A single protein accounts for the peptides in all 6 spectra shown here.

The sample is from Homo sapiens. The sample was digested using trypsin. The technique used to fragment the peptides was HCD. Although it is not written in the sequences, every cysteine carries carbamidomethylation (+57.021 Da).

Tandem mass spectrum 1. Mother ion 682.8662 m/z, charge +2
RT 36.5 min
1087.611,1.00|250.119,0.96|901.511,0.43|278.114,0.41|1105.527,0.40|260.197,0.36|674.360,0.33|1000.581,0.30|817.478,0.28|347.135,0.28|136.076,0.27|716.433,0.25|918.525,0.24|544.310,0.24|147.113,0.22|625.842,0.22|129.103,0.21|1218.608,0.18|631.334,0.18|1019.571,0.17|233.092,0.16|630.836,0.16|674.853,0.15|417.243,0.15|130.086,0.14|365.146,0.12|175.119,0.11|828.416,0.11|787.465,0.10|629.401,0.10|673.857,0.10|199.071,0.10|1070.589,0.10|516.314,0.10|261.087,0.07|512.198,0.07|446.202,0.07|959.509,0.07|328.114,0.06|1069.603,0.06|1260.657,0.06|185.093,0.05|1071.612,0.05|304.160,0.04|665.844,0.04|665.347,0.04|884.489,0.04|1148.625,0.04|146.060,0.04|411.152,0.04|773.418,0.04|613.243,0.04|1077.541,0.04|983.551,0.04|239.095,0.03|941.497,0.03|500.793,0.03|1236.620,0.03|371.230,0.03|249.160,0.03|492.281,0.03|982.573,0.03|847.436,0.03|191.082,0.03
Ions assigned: 147.113 is y1 +K, 260.197 is y2 +L, 787.465 is y6, 901.511 is y7 +N, 1000.581 is y8 +V, 500.793 is y8(2+), 1087.611 is y9 +S, 544.310 is y9(2+), 625.842 is y10(2+) +Y, 278.114 is b2 +NY, 365.146 is b3 +S, 847.436 is b7, 1105.527 is b9 +EE, 1218.608 is b10 +L, 129.103 is y1-H2O, 130.086 is y1-NH3, 371.230 is y3-H2O, 884.489 is y7-NH3, 982.573 is y8-H2O, 983.551 is y8-NH3, 492.281 is y8-NH3(2+), 1069.603 is y9-H2O, 1070.589 is y9-NH3, 261.087 is b2-NH3, 347.135 is b3-H2O, 446.202 is b4-H2O, 250.119 is a2, 673.857 is p-H2O(2+), 136.076 is Imm-Y
What it could be:
* NYSVNIREELK | 99%

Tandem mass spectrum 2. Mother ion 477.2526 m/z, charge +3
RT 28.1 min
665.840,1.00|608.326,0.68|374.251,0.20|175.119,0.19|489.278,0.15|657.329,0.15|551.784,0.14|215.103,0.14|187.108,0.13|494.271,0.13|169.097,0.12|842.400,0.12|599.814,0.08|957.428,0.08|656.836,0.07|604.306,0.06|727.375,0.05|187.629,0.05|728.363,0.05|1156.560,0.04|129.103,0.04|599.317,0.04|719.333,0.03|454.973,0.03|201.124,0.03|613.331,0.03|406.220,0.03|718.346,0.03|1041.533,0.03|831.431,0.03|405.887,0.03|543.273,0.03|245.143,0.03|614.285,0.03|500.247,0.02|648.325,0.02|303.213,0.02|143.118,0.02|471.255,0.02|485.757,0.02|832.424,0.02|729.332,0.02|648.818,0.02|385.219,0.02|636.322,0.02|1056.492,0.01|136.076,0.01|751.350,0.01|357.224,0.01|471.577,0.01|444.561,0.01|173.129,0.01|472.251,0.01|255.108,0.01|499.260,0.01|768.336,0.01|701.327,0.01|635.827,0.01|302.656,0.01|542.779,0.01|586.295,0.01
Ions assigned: 175.119 is y1 +R, 303.213 is y2 +K, 374.251 is y3 +A, 187.629 is y3(2+), 489.278 is y4 +D, 245.143 is y4(2+), 604.306 is y5 +D, 302.656 is y5(2+), 718.346 is y6 +N, 831.431 is y7 +L, 494.271 is y8(2+) +R, 551.784 is y9(2+) +D, 608.326 is y10(2+) +L, 405.887 is y10(3+), 665.840 is y11(2+) +D, 215.103 is b2 +VD, 599.317 is b5 +LDR, 1056.492 is b9, 357.224 is y3-NH3, 472.251 is y4-NH3, 586.295 is y5-H2O, 701.327 is y6-NH3, 485.757 is y8-NH3(2+), 542.779 is y9-H2O(2+), 543.273 is y9-NH3(2+), 599.814 is y10-NH3(2+), 656.836 is y11-H2O(2+), 657.329 is y11-NH3(2+), 187.108 is a2, 471.577 is p-NH3(3+), 385.219 is internal LDR, 499.260 is internal DRLN, 500.247 is internal DLDR, 406.220 is y10(3+) M+1
What it could be:
* VDLDRLNDDAKR | 99%

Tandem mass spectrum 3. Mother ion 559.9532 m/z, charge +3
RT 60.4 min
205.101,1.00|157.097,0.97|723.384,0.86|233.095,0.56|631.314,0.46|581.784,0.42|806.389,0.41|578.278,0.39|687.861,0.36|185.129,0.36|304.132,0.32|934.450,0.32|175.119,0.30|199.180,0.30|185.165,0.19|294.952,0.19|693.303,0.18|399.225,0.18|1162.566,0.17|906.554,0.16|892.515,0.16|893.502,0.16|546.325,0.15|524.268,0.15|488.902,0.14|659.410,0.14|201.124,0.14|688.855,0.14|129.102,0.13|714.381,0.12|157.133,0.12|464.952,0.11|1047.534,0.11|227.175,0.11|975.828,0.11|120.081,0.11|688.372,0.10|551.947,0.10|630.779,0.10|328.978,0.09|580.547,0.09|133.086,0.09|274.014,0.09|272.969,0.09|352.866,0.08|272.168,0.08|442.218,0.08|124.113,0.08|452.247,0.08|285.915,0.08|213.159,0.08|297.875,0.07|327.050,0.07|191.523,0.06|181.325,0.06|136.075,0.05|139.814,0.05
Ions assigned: 175.119 is y1 +R, 578.278 is y4 +HHE, 693.303 is y5 +D, 806.389 is y6 +L, 934.450 is y7 +Q, 1047.534 is y8 +I, 524.268 is y8(2+), 1162.566 is y9 +D, 581.784 is y9(2+), 687.861 is y11(2+) +LV, 723.384 is y12(2+) +A, 233.095 is b2 +TM, 304.132 is b3 +A, 631.314 is b6 +LVD, 714.381 is y12-H2O(2+), 205.101 is a2, 157.133 is internal AL-CO, 185.129 is internal AL, 185.165 is internal LV-CO, 213.159 is internal LV, 399.225 is internal ALVD
What it could be:
* TMALVDIQLDHHER | 99%

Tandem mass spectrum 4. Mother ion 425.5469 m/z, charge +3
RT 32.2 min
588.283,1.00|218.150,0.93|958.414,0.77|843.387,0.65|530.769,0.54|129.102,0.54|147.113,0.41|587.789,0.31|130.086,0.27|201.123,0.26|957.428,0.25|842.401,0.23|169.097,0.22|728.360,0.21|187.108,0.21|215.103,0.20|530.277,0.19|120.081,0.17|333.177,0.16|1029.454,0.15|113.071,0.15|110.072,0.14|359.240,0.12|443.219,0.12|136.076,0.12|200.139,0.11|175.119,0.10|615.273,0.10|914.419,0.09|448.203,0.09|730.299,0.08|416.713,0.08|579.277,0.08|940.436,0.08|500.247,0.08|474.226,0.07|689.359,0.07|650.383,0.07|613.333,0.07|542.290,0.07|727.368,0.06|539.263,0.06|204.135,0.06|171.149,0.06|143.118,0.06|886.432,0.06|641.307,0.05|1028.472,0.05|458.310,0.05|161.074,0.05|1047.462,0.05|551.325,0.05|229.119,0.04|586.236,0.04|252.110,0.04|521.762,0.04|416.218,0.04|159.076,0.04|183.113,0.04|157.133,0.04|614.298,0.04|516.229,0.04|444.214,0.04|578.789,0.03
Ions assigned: 147.113 is y1 +K, 218.150 is y2 +A, 333.177 is y3 +D, 448.203 is y4 +D, 416.713 is y7(2+) +RLN(+0.98), 474.226 is y8(2+) +D, 530.769 is y9(2+) +L, 588.283 is y10(2+) +D, 215.103 is b2 +VD, 443.219 is b4 +LD, 129.102 is y1-H2O, 130.086 is y1-NH3, 200.139 is y2-H2O, 201.123 is y2-NH3, 521.762 is y9-H2O(2+), 579.277 is y10-H2O(2+), 187.108 is a2, 229.119 is internal DL, 500.247 is internal DLDR
What it could be:
* VDLDRLN(+0.98)DDAK | 99%

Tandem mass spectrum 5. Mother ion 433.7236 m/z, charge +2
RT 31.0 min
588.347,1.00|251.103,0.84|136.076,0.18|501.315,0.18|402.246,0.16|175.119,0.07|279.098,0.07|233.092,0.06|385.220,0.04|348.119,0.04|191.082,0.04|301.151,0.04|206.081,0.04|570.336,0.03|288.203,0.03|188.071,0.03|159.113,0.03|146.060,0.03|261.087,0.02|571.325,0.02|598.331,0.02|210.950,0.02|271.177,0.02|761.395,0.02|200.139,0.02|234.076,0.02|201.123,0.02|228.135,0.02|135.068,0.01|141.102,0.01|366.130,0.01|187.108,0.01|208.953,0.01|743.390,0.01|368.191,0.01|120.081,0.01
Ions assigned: 175.119 is y1 +R, 288.203 is y2 +I, 402.246 is y3 +N, 501.315 is y4 +V, 588.347 is y5 +S, 279.098 is b2 +N(+0.98)Y, 366.130 is b3 +S, 271.177 is y2-NH3, 385.220 is y3-NH3, 570.336 is y5-H2O, 571.325 is y5-NH3, 261.087 is b2-H2O, 348.119 is b3-H2O, 251.103 is a2, 159.113 is internal SV-CO, 187.108 is internal SV, 200.139 is internal NI-CO, 228.135 is internal NI, 301.151 is internal SVN, 136.076 is Imm-Y
What it could be:
* N(+0.98)YSVNIR | 99%

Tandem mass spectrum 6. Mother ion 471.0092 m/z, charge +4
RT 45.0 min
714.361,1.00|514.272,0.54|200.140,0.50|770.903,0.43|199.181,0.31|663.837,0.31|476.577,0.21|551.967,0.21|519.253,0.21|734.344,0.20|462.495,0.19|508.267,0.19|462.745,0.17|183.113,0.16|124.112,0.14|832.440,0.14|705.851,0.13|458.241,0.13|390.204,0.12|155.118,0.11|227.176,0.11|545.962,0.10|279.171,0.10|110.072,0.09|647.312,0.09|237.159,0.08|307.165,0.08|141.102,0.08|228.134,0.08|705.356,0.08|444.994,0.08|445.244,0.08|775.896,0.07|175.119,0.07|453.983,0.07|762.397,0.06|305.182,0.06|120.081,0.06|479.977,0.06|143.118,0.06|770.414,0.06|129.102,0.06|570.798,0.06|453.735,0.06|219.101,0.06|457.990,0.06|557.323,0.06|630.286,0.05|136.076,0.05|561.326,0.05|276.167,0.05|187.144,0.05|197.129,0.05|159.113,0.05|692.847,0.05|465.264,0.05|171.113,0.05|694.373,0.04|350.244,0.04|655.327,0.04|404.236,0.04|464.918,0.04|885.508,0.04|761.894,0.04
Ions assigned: 175.119 is y1 +R, 276.167 is y2 +T, 519.253 is y4 +EN, 647.312 is y5 +Q, 734.344 is y6 +S, 570.798 is y9(2+) +RLH, 663.837 is y10(2+) +W, 714.361 is y11(2+) +T, 476.577 is y11(3+), 770.903 is y12(2+) +L, 514.272 is y12(3+), 551.967 is y13(3+) +L, 228.134 is b2 +NL, 630.286 is y5-NH3, 655.327 is y10-NH3(2+), 705.356 is y11-H2O(2+), 705.851 is y11-NH3(2+), 761.894 is y12-H2O(2+), 762.397 is y12-NH3(2+), 200.140 is a2, 199.181 is internal LL-CO, 227.176 is internal LL, 557.323 is internal LTWR, 110.072 is Imm-H
What it could be:
* NLLLTWRLHSQENTR | 99%

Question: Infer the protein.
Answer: Platelet-derived growth factor D (PDGFD, Q9GZP0).

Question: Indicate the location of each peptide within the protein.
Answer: NLLLTWRLHSQENTR (76-90), VDLDRLNDDAK (258-268), VDLDRLNDDAKR (258-269), NYSVNIR (276-282), NYSVNIREELK (276-286), TMALVDIQLDHHER (346-359).

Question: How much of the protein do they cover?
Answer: The sequence coverage is 52 of 370 residues, equal to 14%.